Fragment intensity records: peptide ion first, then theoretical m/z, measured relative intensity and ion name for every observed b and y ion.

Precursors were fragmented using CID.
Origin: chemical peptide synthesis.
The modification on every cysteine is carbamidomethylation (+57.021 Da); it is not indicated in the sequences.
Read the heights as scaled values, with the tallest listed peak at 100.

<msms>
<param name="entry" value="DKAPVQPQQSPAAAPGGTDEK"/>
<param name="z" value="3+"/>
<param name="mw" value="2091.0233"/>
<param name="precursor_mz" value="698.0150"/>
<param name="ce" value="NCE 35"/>
<mz_array>244.129 246.619 256.147 275.129 276.155 303.640 315.166 320.177 352.167 368.703 387.685 391.182 412.219 423.204 432.732 492.230 496.762 507.249 511.287 540.278 549.251 550.765 588.804 606.273 614.794 624.323 639.346 659.841 678.823 703.326 727.350 736.399 743.886 772.397 774.363 791.379 800.908 845.400 851.431 864.457 889.439 908.945 916.437 924.958 992.516 1013.490 1079.548 1100.522 1176.601 1228.580 1247.638 1318.675 1356.639 1389.712 1453.692</mz_array>
<intensity_array>2 1 1 1 4 1 4 1 7 1 1 1 1 2 1 1 5 31 13 21 2 7 4 6 2 12 43 21 3 14 100 1 1 1 19 19 1 15 1 4 21 2 10 23 5 32 21 7 1 1 1 1 1 3 1</intensity_array>
<assignment>"b2" "y4++" "b5++" "y5++" "y2" "y6++" "b3" "b6++" "y7++" "b7++" "y8++" "y3" "b4" "y9++" "b8++" "y4" "b9++" "y11++" "b5" "b10++" "y5" "y12++" "b11++" "y6" "y13++" "b12++" "b6" "b13++" "y14++" "y7" "y15++" "b7" "b15++" "b16++" "y8" "y16++" "b17++" "y9" "b18++" "b8" "y18++" "b19++" "y10" "y19++" "b9" "y11" "b10" "y12" "b11" "y13" "b12" "b13" "y14" "b14" "y15"</assignment>
</msms>

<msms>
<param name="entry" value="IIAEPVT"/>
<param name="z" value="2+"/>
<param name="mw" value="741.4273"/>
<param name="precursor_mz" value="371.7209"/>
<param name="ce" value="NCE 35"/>
<mz_array>120.066 219.134 227.175 298.213 316.187 427.255 445.229 516.266 524.308 623.376 629.350</mz_array>
<intensity_array>4 1 83 17 17 13 3 100 2 15 5</intensity_array>
<assignment>"y1" "y2" "b2" "b3" "y3" "b4" "y4" "y5" "b5" "b6" "y6"</assignment>
</msms>

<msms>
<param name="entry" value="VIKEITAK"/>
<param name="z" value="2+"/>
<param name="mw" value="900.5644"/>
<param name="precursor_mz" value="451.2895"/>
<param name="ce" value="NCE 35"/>
<mz_array>147.113 213.160 218.150 281.166 292.194 319.198 341.255 345.213 378.237 401.755 432.282 470.297 561.324 583.381 684.429 689.419 755.466 802.503</mz_array>
<intensity_array>8 13 3 1 1 7 3 33 3 30 28 11 35 6 4 100 15 5</intensity_array>
<assignment>"y1" "b2" "y2" "y5++" "b5++" "y3" "b3" "y6++" "b7++" "y7++" "y4" "b4" "y5" "b5" "b6" "y6" "b7" "y7"</assignment>
</msms>

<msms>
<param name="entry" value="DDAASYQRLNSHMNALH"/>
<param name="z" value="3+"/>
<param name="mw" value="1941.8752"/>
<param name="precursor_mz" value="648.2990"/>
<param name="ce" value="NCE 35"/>
<mz_array>231.061 269.161 302.098 340.198 361.674 373.135 405.190 454.199 454.241 460.167 462.211 567.762 585.281 596.804 623.231 660.833 679.808 722.340 742.365 745.328 751.289 785.881 802.350 809.372 821.399 837.868 856.918 894.410 907.390 914.431 923.415 1020.474 1036.499 1134.517 1192.600 1221.549 1320.659 1358.608 1489.649</mz_array>
<intensity_array>4 2 7 2 4 3 3 6 6 3 2 6 10 7 5 8 5 7 26 10 2 74 7 6 100 41 22 96 2 2 4 2 1 2 1 2 1 1 1</intensity_array>
<assignment>"b2" "y2" "b3" "y3" "y6++" "b4" "y7++" "b8++" "y4" "b5" "y8++" "b10++" "y5" "y10++" "b6" "y11++" "b12++" "y6" "y12++" "b13++" "b7" "y13++" "b14++" "y7" "y14++" "b15++" "y15++" "b16++" "b8" "y16++" "y8" "b9" "y9" "b10" "y10" "b11" "y11" "b12" "b13"</assignment>
</msms>

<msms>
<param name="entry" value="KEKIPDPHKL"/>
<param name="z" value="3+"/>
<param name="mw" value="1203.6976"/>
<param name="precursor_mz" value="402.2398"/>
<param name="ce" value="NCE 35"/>
<mz_array>132.102 193.624 199.132 247.658 250.166 258.145 260.197 298.692 305.171 353.698 356.205 386.240 397.256 410.240 473.261 474.287 494.309 499.324 537.309 538.809 596.377 609.336 706.388 711.404 808.456 819.472 945.515 947.567</mz_array>
<intensity_array>1 1 1 56 1 1 6 1 1 14 100 2 1 1 8 3 63 5 13 16 1 1 3 17 1 1 1 1</intensity_array>
<assignment>"y1" "b3++" "y3++" "y4++" "b4++" "b2" "y2" "b5++" "y5++" "y6++" "b6++" "b3" "y3" "y7++" "b8++" "y8++" "y4" "b4" "b9++" "y9++" "b5" "y5" "y6" "b6" "b7" "y7" "b8" "y8"</assignment>
</msms>

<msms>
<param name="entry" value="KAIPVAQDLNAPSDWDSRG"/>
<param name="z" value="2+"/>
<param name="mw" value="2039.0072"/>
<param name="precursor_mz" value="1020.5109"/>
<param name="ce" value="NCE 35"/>
<mz_array>313.223 319.172 410.276 434.199 509.345 552.739 561.319 580.382 609.281 620.279 653.362 708.440 730.824 735.306 766.342 822.338 823.467 861.428 864.403 919.390 936.551 956.463 982.995 990.428 1050.594 1104.470 1121.631 1217.555 1218.684 1305.716 1332.582 1420.743 1460.640 1531.677 1606.822 1630.746 1721.849 1727.798 1808.881 1840.882 1911.920</mz_array>
<intensity_array>6 23 1 4 6 1 1 6 1 40 1 6 1 5 2 5 30 1 59 100 11 5 8 39 12 37 33 50 21 2 23 32 14 23 3 4 23 72 1 2 2</intensity_array>
<assignment>"b3" "y3" "b4" "y4" "b5" "y10++" "b11++" "b6" "y11++" "y5" "b13++" "b7" "y13++" "y6" "y14++" "y7" "b8" "b16++" "y16++" "y8" "b9" "y18++" "b18++" "y9" "b10" "y10" "b11" "y11" "b12" "b13" "y12" "b14" "y13" "y14" "b15" "y15" "b16" "y16" "b17" "y17" "y18"</assignment>
</msms>

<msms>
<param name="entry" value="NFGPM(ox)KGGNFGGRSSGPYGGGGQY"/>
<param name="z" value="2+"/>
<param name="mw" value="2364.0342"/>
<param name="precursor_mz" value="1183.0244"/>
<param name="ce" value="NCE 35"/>
<mz_array>367.161 416.193 424.183 481.204 538.226 563.228 590.764 593.268 621.779 650.289 668.814 691.323 701.289 712.330 748.345 755.846 780.845 784.357 798.342 805.366 809.356 832.884 837.866 855.363 901.914 914.415 919.409 942.395 942.926 971.437 975.432 999.947 1023.958 1028.458 1029.427 1052.469 1066.477 1092.487 1123.499 1126.003 1180.520 1185.528 1242.550 1299.571 1336.621 1423.654 1446.640 1510.686 1560.683 1567.707 1617.704 1664.760 1674.725 1802.820 1827.823 1884.845 1941.866 1949.856 1998.888</mz_array>
<intensity_array>1 1 1 3 9 2 1 1 1 1 1 4 2 1 4 1 6 4 22 5 2 1 7 30 18 5 7 14 14 6 3 4 36 6 16 80 7 38 3 33 1 5 19 46 8 4 36 8 12 10 25 1 100 13 5 1 1 1 1</intensity_array>
<assignment>"y3" "b4" "y4" "y5" "y6" "b5" "b12++" "y12++" "y13++" "y14++" "b13++" "b6" "y7" "b14++" "b7" "b15++" "y16++" "b16++" "y8" "b8" "y17++" "b17++" "y18++" "y9" "y19++" "b18++" "b9" "y10" "b19++" "b20++" "y20++" "b21++" "y21++" "b22++" "y11" "y22++" "b10" "b23++" "b11" "y23++" "b12" "y12" "y13" "y14" "b13" "b14" "y15" "b15" "y16" "b16" "y17" "b17" "y18" "y19" "b18" "b19" "b20" "y20" "b21"</assignment>
</msms>